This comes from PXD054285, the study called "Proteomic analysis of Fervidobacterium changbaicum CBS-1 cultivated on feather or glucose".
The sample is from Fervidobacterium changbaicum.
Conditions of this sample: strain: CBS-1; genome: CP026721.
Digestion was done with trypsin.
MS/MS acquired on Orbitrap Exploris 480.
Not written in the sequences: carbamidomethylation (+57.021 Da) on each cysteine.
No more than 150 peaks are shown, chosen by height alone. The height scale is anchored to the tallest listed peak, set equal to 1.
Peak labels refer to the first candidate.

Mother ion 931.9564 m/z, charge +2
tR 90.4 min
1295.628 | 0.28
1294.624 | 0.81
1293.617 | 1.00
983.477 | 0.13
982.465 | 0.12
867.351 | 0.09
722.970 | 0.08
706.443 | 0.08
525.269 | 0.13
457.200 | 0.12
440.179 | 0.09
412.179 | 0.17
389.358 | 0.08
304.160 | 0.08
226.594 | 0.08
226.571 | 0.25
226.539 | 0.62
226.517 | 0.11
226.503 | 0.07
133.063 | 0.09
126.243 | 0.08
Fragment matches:
m/z 982.465: y8
m/z 1293.617: y11 +PVD
m/z 457.200: b5
m/z 440.179: b5-NH3
m/z 983.477: y8 isotope
m/z 1294.624: y11 isotope
m/z 1295.628: y11 2nd isotope
Matches:
  LDGNGIPVDFFNDVNAR (60%)
  something unlisted (40%)
Measured neutral mass: 1861.898 Da